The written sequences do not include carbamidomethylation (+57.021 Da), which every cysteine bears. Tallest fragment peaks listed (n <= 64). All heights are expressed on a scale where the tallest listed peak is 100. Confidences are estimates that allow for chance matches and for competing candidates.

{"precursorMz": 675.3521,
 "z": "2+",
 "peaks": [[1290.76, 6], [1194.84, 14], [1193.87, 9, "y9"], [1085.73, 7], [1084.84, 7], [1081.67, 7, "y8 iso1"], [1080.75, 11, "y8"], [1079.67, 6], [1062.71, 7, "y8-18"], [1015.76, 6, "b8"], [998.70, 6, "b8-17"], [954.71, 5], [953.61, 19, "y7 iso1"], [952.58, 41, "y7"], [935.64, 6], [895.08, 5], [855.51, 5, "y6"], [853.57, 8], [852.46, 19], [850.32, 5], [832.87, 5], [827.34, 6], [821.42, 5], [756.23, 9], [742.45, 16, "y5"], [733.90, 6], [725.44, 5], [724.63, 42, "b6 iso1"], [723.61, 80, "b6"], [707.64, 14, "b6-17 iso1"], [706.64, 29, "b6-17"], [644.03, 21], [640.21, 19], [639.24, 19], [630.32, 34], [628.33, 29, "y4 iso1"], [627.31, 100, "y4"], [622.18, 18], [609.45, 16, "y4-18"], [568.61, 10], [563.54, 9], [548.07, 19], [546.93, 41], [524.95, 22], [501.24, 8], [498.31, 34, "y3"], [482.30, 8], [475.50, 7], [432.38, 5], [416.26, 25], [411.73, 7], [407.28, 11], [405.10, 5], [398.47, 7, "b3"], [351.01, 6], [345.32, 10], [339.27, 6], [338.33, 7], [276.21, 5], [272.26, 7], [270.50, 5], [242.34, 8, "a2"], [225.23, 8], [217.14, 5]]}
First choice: RLKPIDEYCR
ID confidence: high
Formula: C58H96N18O17S
Theoretical neutral mass: 1348.6922 Da
Intensity explained: 51%
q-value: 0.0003
Protein match: SH3 and PX domain-containing protein 2A (SH3PXD2A, Q5TCZ1)
Position in protein: 93-102
Stretches of unproven order: C9-R10

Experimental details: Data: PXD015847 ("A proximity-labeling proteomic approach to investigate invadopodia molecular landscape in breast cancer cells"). organism=Homo sapiens. Protease for the digest: trypsin. Spectrometer: LTQ Orbitrap Velos. Fragment masses are of low resolution, good to about 0.5 m/z.